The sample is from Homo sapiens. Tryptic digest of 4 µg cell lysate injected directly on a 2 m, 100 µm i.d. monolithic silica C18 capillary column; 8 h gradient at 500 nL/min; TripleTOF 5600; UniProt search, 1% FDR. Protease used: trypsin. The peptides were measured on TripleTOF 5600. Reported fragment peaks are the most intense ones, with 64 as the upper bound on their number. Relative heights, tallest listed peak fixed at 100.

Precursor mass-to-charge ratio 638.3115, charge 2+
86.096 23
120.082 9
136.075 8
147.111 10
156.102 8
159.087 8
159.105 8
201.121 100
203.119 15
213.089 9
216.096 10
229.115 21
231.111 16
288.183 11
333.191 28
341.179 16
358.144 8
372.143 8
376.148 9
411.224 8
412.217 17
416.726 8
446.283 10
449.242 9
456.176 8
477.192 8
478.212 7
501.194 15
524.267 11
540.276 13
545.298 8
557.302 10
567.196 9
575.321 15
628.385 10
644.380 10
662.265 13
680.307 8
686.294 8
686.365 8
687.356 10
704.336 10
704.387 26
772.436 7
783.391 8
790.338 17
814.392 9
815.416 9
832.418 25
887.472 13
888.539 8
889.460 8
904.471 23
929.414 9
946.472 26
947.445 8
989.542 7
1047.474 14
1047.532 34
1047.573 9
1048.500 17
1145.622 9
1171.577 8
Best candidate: DITNQEELWK
ID confidence: 0.50
Runners-up: DITNQEEIWK (confidence 0.50)
The sequence fits with Ile and with Leu.
Precursor neutral mass: 1274.608 Da
Explained peaks (first sequence):
imm L/I	86.10
y(1)	147.11
a(2)	201.12
b(2)	229.12
y(2)	333.19
y(3)	446.28
internal-NQEE	501.19
y(8)^2	524.27
y(4)-H2O	557.30
y(4)	575.32
y(5)-H2O	686.37
y(6)	832.42
y(7)	946.47